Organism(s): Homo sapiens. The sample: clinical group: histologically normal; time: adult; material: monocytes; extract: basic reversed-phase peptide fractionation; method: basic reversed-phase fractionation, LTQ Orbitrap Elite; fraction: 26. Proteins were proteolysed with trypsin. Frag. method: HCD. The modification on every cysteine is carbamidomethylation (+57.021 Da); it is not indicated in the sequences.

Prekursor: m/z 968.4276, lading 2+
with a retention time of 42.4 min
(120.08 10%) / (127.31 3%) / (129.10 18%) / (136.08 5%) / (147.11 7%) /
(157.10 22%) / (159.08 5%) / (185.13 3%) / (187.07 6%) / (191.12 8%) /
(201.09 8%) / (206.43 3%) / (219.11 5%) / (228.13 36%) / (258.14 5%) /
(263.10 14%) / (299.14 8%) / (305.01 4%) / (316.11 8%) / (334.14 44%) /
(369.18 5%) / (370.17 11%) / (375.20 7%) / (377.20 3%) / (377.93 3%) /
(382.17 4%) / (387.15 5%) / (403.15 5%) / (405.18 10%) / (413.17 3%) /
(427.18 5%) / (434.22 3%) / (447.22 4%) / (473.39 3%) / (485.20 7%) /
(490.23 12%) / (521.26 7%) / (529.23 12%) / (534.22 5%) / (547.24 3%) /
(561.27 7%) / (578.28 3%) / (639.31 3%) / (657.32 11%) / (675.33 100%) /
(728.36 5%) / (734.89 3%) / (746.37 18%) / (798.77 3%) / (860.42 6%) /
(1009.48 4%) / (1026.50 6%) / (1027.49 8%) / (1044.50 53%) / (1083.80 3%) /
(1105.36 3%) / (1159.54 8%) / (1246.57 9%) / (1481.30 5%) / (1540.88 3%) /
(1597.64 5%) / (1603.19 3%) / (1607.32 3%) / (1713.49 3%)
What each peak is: [(675.33, "y7"), (1044.50, "y11"), (334.14, "internal-AFD"), (228.13, "b2"), (157.10, "b1"), (129.10, "a1"), (746.37, "y8"), (263.10, "internal-FD"), (529.23, "internal-PGSGTE"), (490.23, "b4"), (657.32, "y7-H2O"), (370.17, "internal-PSNA"), (120.08, "immonium F"), (405.18, "internal-AFDA"), (1246.57, "y13"), (191.12, "internal-AF-CO"), (299.14, "internal-PSN"), (201.09, "internal-AE"), (316.11, "internal-DAE"), (561.27, "b5"), (521.26, "y5"), (375.20, "b3"), (147.11, "y1"), (860.42, "y9"), (187.07, "internal-DA"), (1026.50, "y11-H2O"), (219.11, "internal-AF"), (387.15, "internal-SDPS"), (403.15, "internal-DAES"), (258.14, "y2-H2O"), (728.36, "y8-H2O"), (159.08, "internal-GT"), (377.20, "y3"), (434.22, "y4"), (578.28, "y6")]
Putative IDs:
  (+43.01)-IAFDAESDPSNAPGSGTEK: 90%
Elemental formula: C80H122N22O34
Theoretical neutral mass: 1934.8494 Da
Mass error: -4.5 ppm
Matched intensity: 80%
Backbone bonds with an ion: 15 of 18
Order not fixed by the main ion series: S7-D8, P9-S10, T17-E18